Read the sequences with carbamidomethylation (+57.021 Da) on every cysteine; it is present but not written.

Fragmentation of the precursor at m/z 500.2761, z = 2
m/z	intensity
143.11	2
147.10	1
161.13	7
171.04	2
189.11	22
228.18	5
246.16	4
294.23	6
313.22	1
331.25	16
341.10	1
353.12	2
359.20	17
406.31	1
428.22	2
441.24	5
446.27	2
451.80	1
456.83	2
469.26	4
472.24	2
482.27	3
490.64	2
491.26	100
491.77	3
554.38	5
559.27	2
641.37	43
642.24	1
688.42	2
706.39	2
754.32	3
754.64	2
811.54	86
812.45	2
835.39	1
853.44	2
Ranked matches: {"STGISLFFK": 0.99}
Molecular formula: C48H74N10O13
Calculated mass: 998.5437 Da
Precursor mass error: -6.0 ppm
Intensity explained: 91%
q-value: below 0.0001
From protein: Tr-type G domain-containing protein (AB1Y20_000861, A0AB34K9V7)
Species: Prymnesium parvum
Measured neutral mass: 998.538 Da
Residues the ladder does not order: S1-T2
Explained peaks:
147.10 y1
161.13 a2
189.11 b2
228.18 b3-18
246.16 b3
294.23 y2
331.25 a4
359.20 b4
441.24 y3
446.27 b5
491.26 parent-18^2
554.38 y4
559.27 b6
641.37 y5
642.24 y5+i
688.42 b7-18
706.39 b7
811.54 y7
812.45 y7+i
853.44 b8

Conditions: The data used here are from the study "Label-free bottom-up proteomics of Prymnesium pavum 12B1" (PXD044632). The sample derives from Prymnesium parvum. Sample details: strain: 12B1; material: lyophilized cell pellet; extract: tryptic peptides (urea/SDS lysate). Digestion of the proteins employed trypsin. The mass spectrometer used was Orbitrap Fusion, with CID as the fragmentation method. Fragment masses are of low resolution, good to about 0.5 m/z.